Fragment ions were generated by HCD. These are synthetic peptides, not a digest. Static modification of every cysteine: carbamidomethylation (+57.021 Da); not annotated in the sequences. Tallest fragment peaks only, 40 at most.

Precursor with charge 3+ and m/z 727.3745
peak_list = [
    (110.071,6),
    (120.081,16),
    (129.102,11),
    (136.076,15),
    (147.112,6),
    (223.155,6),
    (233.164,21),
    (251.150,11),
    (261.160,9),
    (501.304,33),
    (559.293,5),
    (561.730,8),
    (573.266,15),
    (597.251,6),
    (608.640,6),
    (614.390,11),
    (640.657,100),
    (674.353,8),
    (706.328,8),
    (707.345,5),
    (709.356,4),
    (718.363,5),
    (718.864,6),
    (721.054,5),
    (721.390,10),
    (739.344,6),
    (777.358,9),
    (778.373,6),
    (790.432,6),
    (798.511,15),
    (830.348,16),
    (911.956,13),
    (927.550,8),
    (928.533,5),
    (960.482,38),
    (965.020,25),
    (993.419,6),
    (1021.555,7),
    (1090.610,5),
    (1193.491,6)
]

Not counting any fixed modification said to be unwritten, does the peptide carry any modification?
No.

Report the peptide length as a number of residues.
The peptide is 19 residues long.

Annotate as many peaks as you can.
120.081 (immonium F), 129.102 (y1-H2O), 136.076 (immonium Y), 147.112 (y1), 233.164 (a2), 261.160 (b2), 501.304 (y4), 573.266 (internal PPSGYA), 614.390 (y5), 640.657 (y17(3+)), 674.353 (y11(2+)), 798.511 (y7), 911.956 (y16(2+)), 927.550 (y8), 960.482 (y17(2+)), 1090.610 (y9)

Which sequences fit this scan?
FLPPSGYAPCYEALLPKEK
Match confidence: 99%
Close rivals: none found